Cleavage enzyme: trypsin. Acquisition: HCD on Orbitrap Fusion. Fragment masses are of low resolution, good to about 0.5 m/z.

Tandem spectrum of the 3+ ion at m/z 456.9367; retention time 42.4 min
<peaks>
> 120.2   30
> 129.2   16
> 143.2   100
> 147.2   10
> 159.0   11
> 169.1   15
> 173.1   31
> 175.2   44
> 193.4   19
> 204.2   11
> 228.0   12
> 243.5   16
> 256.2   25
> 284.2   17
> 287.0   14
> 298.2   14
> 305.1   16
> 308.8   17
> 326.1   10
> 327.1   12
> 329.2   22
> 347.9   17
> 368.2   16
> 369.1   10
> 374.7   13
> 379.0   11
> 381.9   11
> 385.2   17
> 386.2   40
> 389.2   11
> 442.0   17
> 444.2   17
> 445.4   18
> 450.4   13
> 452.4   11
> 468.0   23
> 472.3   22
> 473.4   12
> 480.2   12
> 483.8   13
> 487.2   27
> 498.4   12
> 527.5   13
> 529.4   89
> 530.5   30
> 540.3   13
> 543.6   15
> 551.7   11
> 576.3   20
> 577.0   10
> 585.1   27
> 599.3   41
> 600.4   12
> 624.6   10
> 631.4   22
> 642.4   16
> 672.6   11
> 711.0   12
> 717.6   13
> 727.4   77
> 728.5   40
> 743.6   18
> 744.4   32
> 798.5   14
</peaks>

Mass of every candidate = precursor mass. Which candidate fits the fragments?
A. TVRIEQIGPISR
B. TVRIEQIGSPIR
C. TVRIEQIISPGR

Candidate B: TVRIEQIGSPIR. Matched b and y ions stand at 9 for A, 11 for B and 9 for C.

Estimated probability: 99%
Peak assignments: 173.1 a2; 175.2 y1; 385.2 y3; 386.2 y7++; 450.4 y8++; 472.3 y4; 529.4 y5; 530.5 y5 13C; 585.1 y10++; 599.3 b5; 600.4 b5 13C; 642.4 y6; 727.4 b6; 728.5 b6 13C